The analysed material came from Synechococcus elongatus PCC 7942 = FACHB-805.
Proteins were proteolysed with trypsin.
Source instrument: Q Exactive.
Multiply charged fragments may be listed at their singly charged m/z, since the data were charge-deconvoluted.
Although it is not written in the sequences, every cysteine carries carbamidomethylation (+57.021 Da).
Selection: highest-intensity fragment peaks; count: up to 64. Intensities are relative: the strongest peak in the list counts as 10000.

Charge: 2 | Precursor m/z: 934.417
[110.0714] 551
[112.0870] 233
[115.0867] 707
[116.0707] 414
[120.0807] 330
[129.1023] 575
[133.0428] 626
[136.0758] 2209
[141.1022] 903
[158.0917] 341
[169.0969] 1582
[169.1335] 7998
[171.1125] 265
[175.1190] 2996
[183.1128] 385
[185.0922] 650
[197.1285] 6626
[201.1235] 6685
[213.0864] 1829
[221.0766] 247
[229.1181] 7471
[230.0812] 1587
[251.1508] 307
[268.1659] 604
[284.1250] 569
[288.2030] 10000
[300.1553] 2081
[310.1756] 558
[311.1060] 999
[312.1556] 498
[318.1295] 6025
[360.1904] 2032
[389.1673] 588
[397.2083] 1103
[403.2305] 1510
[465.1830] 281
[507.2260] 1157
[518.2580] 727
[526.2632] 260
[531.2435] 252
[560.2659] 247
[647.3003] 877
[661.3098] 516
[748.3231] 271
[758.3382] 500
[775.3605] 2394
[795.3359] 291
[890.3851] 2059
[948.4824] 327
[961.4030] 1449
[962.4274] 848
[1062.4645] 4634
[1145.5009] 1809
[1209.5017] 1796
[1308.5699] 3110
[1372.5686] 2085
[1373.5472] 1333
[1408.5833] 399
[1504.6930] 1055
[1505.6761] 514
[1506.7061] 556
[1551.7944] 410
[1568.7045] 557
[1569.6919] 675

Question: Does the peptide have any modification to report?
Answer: Yes, list oxidation on M7.

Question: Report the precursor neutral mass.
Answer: 1866.819 Da [(m/z − 1.00728) × 2].

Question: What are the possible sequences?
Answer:
1. DLAPVYM(+15.99)TADQEDDLR, probability 0.90

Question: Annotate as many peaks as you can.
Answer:
112.09,R-17 immonium
136.08,Y immonium
141.10,AP-28 internal
158.09,y1-17
169.10,AP internal
169.13,PV-28 internal
175.12,y1
197.13,PV internal
201.12,a2
229.12,b2
268.17,APV internal
288.20,y2
300.16,b3
311.11,YM(+15.99) internal
360.19,PVY internal
397.21,b4
403.23,y3
507.23,PVYM(+15.99) internal
518.26,y4
647.30,y5
758.34,y6-17
775.36,y6
890.39,y7
1062.46,y9
1145.50,y10-64
1209.50,y10
1308.57,y11-64
1372.57,y11
1504.69,y13-64